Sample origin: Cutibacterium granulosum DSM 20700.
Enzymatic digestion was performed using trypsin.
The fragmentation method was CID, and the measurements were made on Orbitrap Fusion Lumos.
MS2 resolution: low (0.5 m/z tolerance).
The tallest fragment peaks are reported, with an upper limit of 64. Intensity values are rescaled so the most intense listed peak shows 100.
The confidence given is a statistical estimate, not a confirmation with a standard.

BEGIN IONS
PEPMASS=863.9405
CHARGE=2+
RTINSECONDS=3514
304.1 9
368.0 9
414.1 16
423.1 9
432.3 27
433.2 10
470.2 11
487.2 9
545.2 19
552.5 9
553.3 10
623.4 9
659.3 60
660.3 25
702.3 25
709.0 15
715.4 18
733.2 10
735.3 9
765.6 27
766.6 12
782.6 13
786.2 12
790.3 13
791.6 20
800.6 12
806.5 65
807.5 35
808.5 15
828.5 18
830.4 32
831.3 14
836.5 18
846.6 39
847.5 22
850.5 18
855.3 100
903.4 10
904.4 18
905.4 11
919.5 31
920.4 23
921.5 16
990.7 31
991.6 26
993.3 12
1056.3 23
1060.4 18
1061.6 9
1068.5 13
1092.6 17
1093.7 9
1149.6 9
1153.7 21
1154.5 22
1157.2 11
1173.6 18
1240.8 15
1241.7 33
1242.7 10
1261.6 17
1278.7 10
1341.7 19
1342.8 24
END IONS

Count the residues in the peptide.
Length: 15 residues.

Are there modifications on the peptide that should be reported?
None to report.

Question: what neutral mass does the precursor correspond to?
1725.866 Da, obtained as 2 × (m/z − 1.00728).

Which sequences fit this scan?
- QGTVTSYALFNLQER, firm

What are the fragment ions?
304.1 → y2
432.3 → y3
433.2 → y3 isotope
470.2 → b5-NH3
487.2 → b5
545.2 → y4
659.3 → y5
660.3 → y5 isotope
806.5 → y6
807.5 → y6 isotope
855.3 → prec-H2O²⁺
904.4 → b9-NH3
905.4 → b9-NH3 isotope
919.5 → y7
990.7 → y8
1068.5 → b10
1153.7 → y9
1240.8 → y10
1278.7 → b12-NH3
1341.7 → y11